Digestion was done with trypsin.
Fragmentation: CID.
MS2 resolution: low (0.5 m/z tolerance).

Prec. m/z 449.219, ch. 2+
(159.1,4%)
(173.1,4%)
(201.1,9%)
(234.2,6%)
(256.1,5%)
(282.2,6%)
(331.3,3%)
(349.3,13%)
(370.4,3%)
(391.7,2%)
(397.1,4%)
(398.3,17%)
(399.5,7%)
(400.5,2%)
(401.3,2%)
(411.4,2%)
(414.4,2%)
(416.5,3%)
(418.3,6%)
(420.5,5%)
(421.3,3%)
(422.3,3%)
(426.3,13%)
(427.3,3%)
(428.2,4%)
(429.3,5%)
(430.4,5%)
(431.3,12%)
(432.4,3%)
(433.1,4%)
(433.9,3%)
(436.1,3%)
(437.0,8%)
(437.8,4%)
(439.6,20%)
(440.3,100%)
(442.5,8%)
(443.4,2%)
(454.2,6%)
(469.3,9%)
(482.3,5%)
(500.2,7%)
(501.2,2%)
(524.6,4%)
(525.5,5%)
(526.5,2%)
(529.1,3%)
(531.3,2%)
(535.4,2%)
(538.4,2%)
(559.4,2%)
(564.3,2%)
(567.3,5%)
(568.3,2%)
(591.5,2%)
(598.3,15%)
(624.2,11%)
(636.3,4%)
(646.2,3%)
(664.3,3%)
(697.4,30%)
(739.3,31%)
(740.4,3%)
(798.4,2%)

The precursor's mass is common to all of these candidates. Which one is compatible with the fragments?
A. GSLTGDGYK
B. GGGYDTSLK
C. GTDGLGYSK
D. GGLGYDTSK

Best fit: C
Matched b and y ions per candidate: 4 for A, 2 for B, 12 for C and 3 for D.

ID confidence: 99%
Fragment assignments:
| m/z | ion |
|---|---|
| 234.2 | y2 +SK |
| 397.1 | y3 +Y |
| 454.2 | y4 +G |
| 567.3 | y5 +L |
| 624.2 | y6 +G |
| 739.3 | y7 +D |
| 159.1 | b2 +GT |
| 664.3 | b7 |
| 436.1 | y4-H2O |
| 256.1 | b3-H2O |
| 426.3 | b5-H2O |
| 646.2 | b7-H2O |
| 440.3 | parent-H2O++ |
| 427.3 | b5-H2O 13C |
| 568.3 | y5 13C |
| 740.4 | y7 13C |